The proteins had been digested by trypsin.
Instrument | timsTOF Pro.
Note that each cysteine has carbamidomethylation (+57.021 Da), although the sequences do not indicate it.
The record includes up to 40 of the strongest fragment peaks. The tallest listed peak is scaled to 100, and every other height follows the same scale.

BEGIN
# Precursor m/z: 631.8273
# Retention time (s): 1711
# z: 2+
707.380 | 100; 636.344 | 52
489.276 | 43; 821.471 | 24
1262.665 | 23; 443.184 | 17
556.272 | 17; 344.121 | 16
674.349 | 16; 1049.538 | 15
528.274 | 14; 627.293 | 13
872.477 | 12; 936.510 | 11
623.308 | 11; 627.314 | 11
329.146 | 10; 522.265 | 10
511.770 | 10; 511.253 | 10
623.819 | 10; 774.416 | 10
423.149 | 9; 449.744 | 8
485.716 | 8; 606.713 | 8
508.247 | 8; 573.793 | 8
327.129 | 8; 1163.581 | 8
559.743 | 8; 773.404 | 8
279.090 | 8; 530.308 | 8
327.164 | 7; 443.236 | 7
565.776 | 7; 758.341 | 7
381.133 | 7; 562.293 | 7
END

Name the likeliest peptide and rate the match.
1. VNDNLAFTGGVR - high, 99%

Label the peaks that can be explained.
329.15  b3
344.12  NDN internal
443.18  b4
489.28  y5
528.27  a5
556.27  b5
623.31  precursor-17^2
627.31  b6
636.34  y6
707.38  y7
1049.54  y10
1163.58  y11

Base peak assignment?
The peak at m/z 707.380 is assigned to y7, which represents the last 7 residues (AFTGGVR), charge 1+.

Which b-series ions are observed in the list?
b3, b4, b5 and b6.